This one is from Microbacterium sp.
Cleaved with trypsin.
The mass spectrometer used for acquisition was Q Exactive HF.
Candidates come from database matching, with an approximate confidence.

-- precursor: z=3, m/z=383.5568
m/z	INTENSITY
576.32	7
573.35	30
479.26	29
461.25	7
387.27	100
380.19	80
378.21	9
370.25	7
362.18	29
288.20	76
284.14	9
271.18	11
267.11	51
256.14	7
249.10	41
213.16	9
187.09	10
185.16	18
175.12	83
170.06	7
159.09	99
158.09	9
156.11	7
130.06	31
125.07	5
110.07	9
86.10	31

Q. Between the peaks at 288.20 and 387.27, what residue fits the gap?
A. gap=99.07; residue=valine (V); residue mass=99.07

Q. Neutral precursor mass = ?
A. First m/z − 1.00728, then × 3: 1147.649 Da.

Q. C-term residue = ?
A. Arginine (R).

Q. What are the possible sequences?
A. EHLVPWVLR (firm, 99%)

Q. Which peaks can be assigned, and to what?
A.
ion	m/z
imm(L/I)	86.10
imm(H)	110.07
y(1)-NH3	158.09
imm(W)	159.09
y(1)	175.12
internal-LV-CO	185.16
internal-LV	213.16
b(2)-H2O	249.10
internal-PW-CO	256.14
b(2)	267.11
y(2)-NH3	271.18
internal-PW	284.14
y(2)	288.20
b(3)-H2O	362.18
b(3)	380.19
y(3)	387.27
b(4)-H2O	461.25
b(4)	479.26
y(4)	573.35
b(5)	576.32